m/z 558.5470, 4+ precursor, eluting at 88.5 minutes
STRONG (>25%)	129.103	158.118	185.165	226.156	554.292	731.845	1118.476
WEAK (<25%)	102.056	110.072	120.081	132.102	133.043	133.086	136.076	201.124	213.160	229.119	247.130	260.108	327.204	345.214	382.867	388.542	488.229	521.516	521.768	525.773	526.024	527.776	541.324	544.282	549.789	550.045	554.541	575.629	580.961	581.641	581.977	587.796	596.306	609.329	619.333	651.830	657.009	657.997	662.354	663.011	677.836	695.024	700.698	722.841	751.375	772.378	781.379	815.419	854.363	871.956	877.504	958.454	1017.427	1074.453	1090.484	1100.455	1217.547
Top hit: KGPQVRDWSHYFKIIEDL
Probability correct: 0.99
Alternative assignments: none found
Mods: none
Theoretical neutral mass: 2230.1535 Da
Precursor error: +2.4 ppm
Explained intensity: 31%
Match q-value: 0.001
From protein: Keratin, type I cytoskeletal 18 (KRT18, P05783)
Location: 119-136
Matched peaks:
  102.056 imm E
  110.072 imm H
  120.081 imm F
  132.102 y1
  133.086 b3-H2O 2+
  136.076 imm Y
  229.119 y2-H2O
  247.130 y2
  527.776 b9 2+
  554.292 precursor-NH3 4+
  554.541 precursor-NH3 4+ isotope
  581.641 b14 3+
  581.977 b14 3+ isotope
  587.796 b10-NH3 2+
  596.306 b10 2+
  619.333 b15 3+
  662.354 b16 3+
  677.836 b11 2+
  700.698 b17 3+
  751.375 b12 2+
  815.419 b13 2+
  871.956 b14 2+
  877.504 y7

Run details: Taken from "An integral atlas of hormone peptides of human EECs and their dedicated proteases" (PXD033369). Sample organism: Homo sapiens. Recorded for this sample: genotype: wild type. No protease step here; the peptides were measured undigested. Data were collected on Orbitrap Exploris 480.